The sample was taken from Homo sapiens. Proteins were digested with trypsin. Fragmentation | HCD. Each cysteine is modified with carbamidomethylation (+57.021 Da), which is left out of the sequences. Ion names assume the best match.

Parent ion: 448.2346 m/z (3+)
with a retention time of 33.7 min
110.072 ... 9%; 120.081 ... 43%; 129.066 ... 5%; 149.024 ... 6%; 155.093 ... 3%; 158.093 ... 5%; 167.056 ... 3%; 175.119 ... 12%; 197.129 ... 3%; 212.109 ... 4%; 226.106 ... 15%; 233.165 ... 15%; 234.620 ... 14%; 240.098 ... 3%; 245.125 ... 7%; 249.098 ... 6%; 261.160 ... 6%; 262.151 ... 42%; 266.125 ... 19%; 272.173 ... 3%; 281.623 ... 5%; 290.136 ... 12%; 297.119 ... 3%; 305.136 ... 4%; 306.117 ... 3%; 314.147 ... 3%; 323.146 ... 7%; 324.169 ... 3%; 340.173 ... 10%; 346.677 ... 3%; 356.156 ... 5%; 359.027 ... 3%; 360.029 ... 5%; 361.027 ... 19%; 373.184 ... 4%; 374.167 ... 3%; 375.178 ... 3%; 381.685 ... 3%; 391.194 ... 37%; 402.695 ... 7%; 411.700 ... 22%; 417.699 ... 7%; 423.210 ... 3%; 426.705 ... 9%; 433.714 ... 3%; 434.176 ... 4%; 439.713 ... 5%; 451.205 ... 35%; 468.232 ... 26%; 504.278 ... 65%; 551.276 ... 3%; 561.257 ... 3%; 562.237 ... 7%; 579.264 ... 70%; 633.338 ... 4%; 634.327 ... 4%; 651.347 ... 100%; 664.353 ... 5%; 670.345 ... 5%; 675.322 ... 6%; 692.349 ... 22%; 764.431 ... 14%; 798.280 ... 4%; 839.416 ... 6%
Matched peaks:
- 110.07: imm. H
- 120.08: imm. F
- 158.09: y1-NH3+
- 175.12: y1+
- 226.11: b4++
- 233.17: internal LF-CO
- 245.13: y2-NH3+
- 249.10: b2-NH3+
- 261.16: internal LF
- 262.15: y2+
- 266.13: b2+
- 281.62: b5-NH3++
- 290.14: b5++
- 305.14: b3-H2O+
- 306.12: b3-NH3+
- 314.15: internal QGQ
- 323.15: b3+
- 346.68: b6++
- 373.18: y3-H2O+
- 374.17: y3-NH3+
- 391.19: y3+
- 411.70: b7-NH3++
- 423.21: a4+
- 434.18: b4-NH3+
- 451.21: b4+
- 504.28: y4+
- 561.26: b5-H2O+
- 562.24: b5-NH3+
- 579.26: b5+
- 633.34: y5-H2O+
- 651.35: y5+
- 664.35: a6+
- 675.32: b6-NH3+
- 692.35: b6+
- 764.43: y6+
- 839.42: b7+
Best match: HQGQQLFIESR, probability 0.99
PTMs: none | Formula: C58H91N19O18 | Theoretical neutral mass: 1341.6789 Da | Intensity explained: 78% | Source protein: Period circadian protein homolog 1 (PER1, O15534) | Neutral mass: 1341.682 Da | Order not fixed by the main ion series: H1-Q2